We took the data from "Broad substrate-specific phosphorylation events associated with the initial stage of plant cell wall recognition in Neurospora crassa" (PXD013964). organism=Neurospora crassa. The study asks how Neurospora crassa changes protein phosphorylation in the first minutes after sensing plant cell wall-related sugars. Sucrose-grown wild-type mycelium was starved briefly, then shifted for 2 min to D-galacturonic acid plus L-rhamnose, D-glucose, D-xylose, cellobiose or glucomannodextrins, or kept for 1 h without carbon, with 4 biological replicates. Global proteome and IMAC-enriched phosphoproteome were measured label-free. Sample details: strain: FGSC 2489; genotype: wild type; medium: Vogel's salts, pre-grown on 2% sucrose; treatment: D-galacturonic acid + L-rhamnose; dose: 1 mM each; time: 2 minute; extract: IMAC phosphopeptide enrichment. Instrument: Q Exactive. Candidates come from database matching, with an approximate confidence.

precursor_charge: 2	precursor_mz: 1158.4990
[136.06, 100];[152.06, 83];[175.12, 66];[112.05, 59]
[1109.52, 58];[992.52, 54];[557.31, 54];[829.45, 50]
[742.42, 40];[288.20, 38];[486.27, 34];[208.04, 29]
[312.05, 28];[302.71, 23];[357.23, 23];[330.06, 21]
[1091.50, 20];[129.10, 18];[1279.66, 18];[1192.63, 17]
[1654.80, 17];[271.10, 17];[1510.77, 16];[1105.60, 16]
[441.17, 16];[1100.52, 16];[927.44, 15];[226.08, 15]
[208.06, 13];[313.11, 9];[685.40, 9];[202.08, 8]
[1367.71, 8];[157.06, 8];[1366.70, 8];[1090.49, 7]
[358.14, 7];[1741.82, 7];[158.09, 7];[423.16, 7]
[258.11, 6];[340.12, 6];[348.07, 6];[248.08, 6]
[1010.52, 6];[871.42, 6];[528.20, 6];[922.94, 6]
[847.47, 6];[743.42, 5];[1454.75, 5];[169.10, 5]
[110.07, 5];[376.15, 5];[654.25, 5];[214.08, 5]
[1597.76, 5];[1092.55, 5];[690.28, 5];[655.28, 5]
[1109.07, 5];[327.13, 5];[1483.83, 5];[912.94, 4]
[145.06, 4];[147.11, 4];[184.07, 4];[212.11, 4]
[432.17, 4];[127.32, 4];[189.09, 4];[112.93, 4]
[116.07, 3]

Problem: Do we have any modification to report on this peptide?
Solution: Yes, this peptide carries phosphorylation on S22.

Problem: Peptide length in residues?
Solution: 24 residues.

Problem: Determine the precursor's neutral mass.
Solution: In daltons, 2314.983, from (m/z − 1.00728) × 2.

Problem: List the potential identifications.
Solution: GGSSSTSGSGSSSSIYSGKAES[+79.9663]IR, probability 99%

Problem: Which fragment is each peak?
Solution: 145.06 (GS internal); 158.09 (y1-NH3); 175.12 (y1); 184.07 (b3-H2O); 189.09 (ST internal); 202.08 (b3); 271.10 (b4-H2O); 288.20 (y2); 357.23 (y3-H3PO4); 358.14 (b5-H2O); 376.15 (b5); 486.27 (y4-H3PO4); 557.31 (y5-H3PO4); 655.28 (y5); 685.40 (y6-H3PO4); 690.28 (b9-H2O); 742.42 (y7-H3PO4); 743.42 (y7-H3PO4 iso1); 829.45 (y8-H3PO4); 871.42 (y18-H3PO4++); 927.44 (y8); 992.52 (y9-H3PO4); 1090.49 (y9); 1105.60 (y10-H3PO4); 1109.52 (prec-H3PO4++); 1192.63 (y11-H3PO4); 1279.66 (y12-H3PO4); 1366.70 (y13-H3PO4); 1367.71 (y13-H3PO4 iso1); 1654.80 (y17-H3PO4); 1741.82 (y18-H3PO4)

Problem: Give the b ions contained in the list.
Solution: b3 and b5.

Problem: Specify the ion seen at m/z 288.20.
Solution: At m/z 288.20: y2, corresponding to the last 2 residues (IR), charge 1+.

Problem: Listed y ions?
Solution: y1, y2, y5, y8 and y9.